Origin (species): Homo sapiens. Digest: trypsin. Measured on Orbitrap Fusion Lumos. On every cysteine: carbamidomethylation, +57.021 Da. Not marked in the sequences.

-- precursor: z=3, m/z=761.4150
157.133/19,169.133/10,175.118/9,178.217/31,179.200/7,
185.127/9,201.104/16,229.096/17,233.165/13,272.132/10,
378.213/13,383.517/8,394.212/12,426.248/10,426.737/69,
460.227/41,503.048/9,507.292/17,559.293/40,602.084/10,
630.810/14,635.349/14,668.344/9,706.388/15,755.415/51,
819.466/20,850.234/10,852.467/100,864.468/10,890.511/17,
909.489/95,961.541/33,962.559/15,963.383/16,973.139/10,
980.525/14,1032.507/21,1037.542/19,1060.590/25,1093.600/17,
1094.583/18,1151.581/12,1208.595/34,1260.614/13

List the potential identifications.
GVVGPGPAAIAALGGGGAGPPVVGGGGGR (confident, 99%)

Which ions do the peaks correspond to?
int AI-CO 157.133
y1 175.118
int AI 185.127
y3-NH3 272.132
y9++ 378.213
y10++ 426.737
y6 460.227
int PGPAAI 507.292
y7 559.293
b8 635.349
b9 706.388
y9 755.415
b10 819.466
y10 852.467
b11 890.511
y11 909.489
b12 961.541
y12 980.525
y13 1037.542
y14 1094.583
y15 1151.581
y16 1208.595

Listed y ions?
y1, y6, y7, y9, y10, y11, y12, y13, y14, y15 and y16.

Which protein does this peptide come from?
Oxysterol-binding protein 1 (OSBP, P22059), residues 8 to 36.